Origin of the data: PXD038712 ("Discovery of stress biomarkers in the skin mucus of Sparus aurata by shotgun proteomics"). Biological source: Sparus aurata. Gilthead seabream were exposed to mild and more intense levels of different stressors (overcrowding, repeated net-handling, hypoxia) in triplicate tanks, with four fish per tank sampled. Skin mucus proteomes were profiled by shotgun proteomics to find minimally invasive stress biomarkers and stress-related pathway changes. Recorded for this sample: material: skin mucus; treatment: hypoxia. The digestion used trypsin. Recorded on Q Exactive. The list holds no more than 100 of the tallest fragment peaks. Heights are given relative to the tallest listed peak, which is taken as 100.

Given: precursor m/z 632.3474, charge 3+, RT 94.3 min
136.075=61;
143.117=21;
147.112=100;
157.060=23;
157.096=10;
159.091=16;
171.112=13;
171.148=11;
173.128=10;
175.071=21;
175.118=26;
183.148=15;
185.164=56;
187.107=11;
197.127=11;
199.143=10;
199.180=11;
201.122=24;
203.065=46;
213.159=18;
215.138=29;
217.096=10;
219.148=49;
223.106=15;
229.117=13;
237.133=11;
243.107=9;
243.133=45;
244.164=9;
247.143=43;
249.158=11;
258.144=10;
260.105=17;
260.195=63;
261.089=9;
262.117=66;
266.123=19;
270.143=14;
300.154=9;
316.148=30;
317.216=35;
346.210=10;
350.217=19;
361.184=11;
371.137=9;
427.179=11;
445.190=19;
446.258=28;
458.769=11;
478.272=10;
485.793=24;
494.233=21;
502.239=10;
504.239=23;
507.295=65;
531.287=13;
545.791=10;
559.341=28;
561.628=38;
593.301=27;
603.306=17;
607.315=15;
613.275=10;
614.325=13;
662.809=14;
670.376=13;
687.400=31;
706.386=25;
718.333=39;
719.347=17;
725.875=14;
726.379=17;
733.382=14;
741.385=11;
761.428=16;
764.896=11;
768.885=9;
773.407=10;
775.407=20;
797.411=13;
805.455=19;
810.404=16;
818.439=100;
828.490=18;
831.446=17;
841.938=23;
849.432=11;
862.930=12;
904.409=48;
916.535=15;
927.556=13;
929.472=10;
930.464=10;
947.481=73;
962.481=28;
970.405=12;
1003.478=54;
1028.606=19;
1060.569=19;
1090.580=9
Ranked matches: {"IVHQEVVKMEEDVVLK": "high"}
Formula: C84H143N21O26S
Precursor mass error: -1.6 ppm
Bond coverage: 12 of 15
Protein's organism: Sparus aurata
Observed mass: 1894.020 Da
Order taken from the database: I1-V2, E10-D12
Explained peaks: 147.112 y1, 185.164 a2, 213.159 b2, 260.195 y2, 350.217 b3, 458.769 b8-NH3^2+, 478.272 b4, 494.233 int. VHQE, 545.791 y9^2+, 561.628 y14^3+, 607.315 b5, 706.386 b6, 719.347 b12^2+, 764.896 y13-NH3^2+, 768.885 b13^2+, 773.407 y13^2+, 805.455 b7, 831.446 y7, 841.938 y14^2+, 962.481 y8, 1090.580 y9